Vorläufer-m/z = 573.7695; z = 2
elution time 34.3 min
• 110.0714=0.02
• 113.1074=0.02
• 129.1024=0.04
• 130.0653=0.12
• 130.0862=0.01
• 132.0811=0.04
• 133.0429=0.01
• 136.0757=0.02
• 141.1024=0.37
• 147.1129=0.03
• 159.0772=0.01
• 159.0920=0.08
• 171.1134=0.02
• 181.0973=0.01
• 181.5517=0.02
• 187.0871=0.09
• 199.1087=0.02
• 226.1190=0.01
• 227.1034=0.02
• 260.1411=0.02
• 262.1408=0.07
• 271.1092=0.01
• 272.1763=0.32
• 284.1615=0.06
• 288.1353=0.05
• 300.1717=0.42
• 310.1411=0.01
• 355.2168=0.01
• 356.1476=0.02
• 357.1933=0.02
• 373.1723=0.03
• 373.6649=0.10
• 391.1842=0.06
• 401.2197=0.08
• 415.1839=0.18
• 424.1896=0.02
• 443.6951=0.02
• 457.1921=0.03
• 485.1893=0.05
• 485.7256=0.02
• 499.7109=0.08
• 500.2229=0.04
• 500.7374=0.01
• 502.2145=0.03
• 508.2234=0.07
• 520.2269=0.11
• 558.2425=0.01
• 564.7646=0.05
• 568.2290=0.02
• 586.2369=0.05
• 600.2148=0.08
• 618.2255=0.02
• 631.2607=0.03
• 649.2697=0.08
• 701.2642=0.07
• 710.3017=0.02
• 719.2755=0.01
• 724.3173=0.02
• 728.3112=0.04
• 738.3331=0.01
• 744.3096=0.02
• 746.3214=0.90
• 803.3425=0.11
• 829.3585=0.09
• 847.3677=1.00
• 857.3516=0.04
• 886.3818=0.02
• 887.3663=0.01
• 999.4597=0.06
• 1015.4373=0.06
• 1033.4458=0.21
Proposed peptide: IWTPEEEDK
ID confidence: 99%
Calculated monoisotopic mass: 1145.5241 Da; Mass error: +0.3 ppm; Cleavages seen: 8 of 8; Neutral mass: 1145.524 Da; Residues whose order the peaks leave open: none
Peak annotations:
  129.1024 y1-H2O
  130.0862 y1-NH3
  147.1129 y1
  159.0920 Imm-W
  171.1134 internal TP-CO
  181.0973 internal TP-H2O
  199.1087 internal TP
  227.1034 internal PE
  260.1411 internal WT-CO
  262.1408 y2
  272.1763 a2
  288.1353 internal WT
  300.1717 b2
  356.1476 internal PEE
  373.1723 y3-H2O
  373.6649 y6 2+
  391.1842 y3
  401.2197 b3
  415.1839 y7-H2O 2+
  424.1896 y7 2+
  457.1921 internal TPEE
  485.1893 internal PEEE
  502.2145 y4-H2O
  508.2234 y8-H2O 2+
  520.2269 y4
  564.7646 prec-H2O 2+
  600.2148 internal PEEED
  631.2607 y5-H2O
  649.2697 y5
  728.3112 y6-H2O
  746.3214 y6
  829.3585 y7-H2O
  847.3677 y7
  1015.4373 y8-H2O
  1033.4458 y8

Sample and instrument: Species: Lepeophtheirus salmonis. The study characterises major vault protein paralogues in the salmon louse and their expression across tissues. A single gel band at about 100 kDa from cement of adult female lice was analysed by proteomics to identify the protein. The sample: material: cement (egg string material); time: adult female; extract: SDS-PAGE gel band at 100 kDa. The digestion used trypsin. Recorded with HCD fragmentation (instrument: Orbitrap Eclipse).